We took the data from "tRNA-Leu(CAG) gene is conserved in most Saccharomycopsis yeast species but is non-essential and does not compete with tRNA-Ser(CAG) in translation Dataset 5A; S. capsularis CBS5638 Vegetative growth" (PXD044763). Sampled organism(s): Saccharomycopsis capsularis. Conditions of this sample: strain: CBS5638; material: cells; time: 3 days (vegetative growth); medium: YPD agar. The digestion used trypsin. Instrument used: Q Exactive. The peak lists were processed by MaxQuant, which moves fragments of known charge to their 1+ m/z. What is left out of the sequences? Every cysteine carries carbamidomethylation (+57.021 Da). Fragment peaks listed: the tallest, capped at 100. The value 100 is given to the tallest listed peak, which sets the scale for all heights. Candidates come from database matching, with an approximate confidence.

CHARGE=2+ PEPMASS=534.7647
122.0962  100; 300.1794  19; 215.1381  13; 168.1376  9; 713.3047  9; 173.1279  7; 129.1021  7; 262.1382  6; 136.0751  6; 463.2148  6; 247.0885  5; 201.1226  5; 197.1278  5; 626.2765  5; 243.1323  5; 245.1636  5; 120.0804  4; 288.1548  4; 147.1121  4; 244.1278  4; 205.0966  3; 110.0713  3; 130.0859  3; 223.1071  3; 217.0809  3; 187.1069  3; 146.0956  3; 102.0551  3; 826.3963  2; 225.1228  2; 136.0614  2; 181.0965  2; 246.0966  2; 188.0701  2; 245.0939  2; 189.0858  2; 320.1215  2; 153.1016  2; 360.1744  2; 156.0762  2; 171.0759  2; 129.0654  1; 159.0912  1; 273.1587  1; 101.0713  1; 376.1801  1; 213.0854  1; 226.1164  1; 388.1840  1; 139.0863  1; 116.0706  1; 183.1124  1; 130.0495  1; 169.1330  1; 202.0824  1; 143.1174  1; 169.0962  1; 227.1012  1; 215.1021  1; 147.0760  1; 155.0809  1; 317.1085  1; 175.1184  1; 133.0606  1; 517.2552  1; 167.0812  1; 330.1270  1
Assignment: ELLSYSNDK
Conf.: 99%
Mass error: +1.3 ppm | Cleavages seen: 7 of 8 | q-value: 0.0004 | Measured neutral mass: 1067.515 Da
Labelled peaks:
147.1121 → y1 +K
262.1382 → y2 +D
376.1801 → y3 +N
463.2148 → y4 +S
626.2765 → y5 +Y
713.3047 → y6 +S
826.3963 → y7 +L
243.1323 → b2 +EL
129.1021 → y1-H2O
130.0859 → y1-NH3
244.1278 → y2-H2O
223.1071 → y4-H2O++
225.1228 → b2-H2O
102.0551 → a1
215.1381 → a2
317.1085 → SND internal
136.0751 → immonium Y